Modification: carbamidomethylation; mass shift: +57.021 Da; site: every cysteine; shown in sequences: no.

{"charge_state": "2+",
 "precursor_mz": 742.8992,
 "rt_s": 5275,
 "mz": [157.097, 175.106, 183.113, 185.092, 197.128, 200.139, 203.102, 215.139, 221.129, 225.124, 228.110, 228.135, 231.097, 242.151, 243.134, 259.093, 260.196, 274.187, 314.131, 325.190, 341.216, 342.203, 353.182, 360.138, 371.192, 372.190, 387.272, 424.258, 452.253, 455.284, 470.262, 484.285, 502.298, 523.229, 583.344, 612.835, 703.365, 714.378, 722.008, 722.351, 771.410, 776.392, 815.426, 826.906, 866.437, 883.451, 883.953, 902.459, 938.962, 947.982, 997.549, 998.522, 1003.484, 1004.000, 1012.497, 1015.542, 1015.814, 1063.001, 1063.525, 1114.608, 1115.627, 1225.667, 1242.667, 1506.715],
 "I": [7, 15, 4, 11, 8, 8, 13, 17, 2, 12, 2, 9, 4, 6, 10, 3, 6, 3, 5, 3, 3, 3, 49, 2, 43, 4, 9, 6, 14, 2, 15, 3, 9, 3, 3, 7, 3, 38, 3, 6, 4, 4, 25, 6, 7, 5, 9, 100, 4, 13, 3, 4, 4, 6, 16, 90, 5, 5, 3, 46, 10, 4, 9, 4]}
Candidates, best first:
- ELQVLSTPDDLVR	confident
Modified residues: none
Formula: C64H109N17O23
Monoisotopic mass: 1483.7882 Da
Precursor mass error: -2.9 ppm
Intensity explained: 70%
Cleavages seen: 9 of 12
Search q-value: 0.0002
Precursor neutral mass: 1483.784 Da
Peak assignments:
y(8)	902.459
y(9)	1015.542
b(3)-H2O	353.182
y(10)	1114.608
b(3)	371.192
y(6)	714.378
y(7)	815.426
a(2)	215.139
b(4)	470.262
b(4)-H2O	452.253
b(2)-H2O	225.124
b(2)	243.134
y(4)	502.298
y(11)	1242.667
internal-QV	228.135
y(3)	387.272
internal-QV-CO	200.139
y(11)-H2O++	612.835
internal-LQ	242.151
y(9)-NH3	998.522
internal-LQV	341.216
y(2)	274.187
b(5)	583.344
y(4)-H2O	484.285

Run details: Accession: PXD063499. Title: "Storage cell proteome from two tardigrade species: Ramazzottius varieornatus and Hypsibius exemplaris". Species in the dataset: Ramazzottius varieornatus and Hypsibius exemplaris. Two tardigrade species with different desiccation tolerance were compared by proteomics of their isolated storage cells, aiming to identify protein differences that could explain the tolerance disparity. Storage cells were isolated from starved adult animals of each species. Conditions of this sample: material: storage cells; treatment: starved 48 h. Peptides were produced with trypsin as the protease. Measured on Orbitrap Exploris 480 (HCD).